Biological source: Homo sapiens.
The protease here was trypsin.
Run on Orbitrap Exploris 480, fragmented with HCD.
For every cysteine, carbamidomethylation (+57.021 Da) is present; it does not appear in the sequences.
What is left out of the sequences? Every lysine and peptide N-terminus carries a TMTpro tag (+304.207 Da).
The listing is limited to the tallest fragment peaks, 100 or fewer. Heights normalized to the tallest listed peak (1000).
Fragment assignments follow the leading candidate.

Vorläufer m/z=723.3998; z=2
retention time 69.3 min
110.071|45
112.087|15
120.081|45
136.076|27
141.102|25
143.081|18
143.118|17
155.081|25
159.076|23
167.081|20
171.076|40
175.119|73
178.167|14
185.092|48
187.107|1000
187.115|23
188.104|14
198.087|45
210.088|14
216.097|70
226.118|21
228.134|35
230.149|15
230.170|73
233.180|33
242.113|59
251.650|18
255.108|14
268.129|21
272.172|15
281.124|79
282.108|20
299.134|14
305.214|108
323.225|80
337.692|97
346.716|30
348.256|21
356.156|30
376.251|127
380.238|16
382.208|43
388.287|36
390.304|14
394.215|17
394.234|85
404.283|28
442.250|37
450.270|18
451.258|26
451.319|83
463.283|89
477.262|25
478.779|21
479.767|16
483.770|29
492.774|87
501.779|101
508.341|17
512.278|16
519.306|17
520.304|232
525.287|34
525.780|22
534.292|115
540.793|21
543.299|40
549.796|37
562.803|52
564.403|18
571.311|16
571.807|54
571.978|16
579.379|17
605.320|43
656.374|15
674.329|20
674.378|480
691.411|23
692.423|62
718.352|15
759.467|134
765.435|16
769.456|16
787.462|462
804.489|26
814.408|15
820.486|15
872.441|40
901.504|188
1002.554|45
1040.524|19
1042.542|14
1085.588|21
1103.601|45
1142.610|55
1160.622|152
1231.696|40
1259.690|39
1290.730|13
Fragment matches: y2 +PA 187.107 | b1 +A 376.251 | b2 +S 463.283 | b3 +G 520.304 | b5 +PG 674.378 | b6 +L 787.462 | b7 +N 901.504 | b8 +T 1002.554 | b9 +T 1103.601 | b10 +G 1160.622 | b11 +V 1259.690 | b5-H2O 656.374 | b6-H2O 769.456 | b9-H2O 1085.588 | b10-H2O 1142.610 | a1 348.256 | a6 759.467 | a11 1231.696 | int(GP) 155.081 | int(TG) 159.076 | int(NT-CO) 188.104 | int(NT-H2O) 198.087 | int(NT) 216.097 | int(LN) 228.134 | int(SGP) 242.113 | int(SGPG) 299.134 | int(PGLN) 382.208 | intact tag 305.214
Top candidate: ASGPGLNTTGVPA
Certainty: 0.99
Error: +0.3 ppm | Backbone bonds with an ion: 10 of 12 | Measured neutral mass: 1444.785 Da | Residues the ladder does not order: P4-G5, P12-A13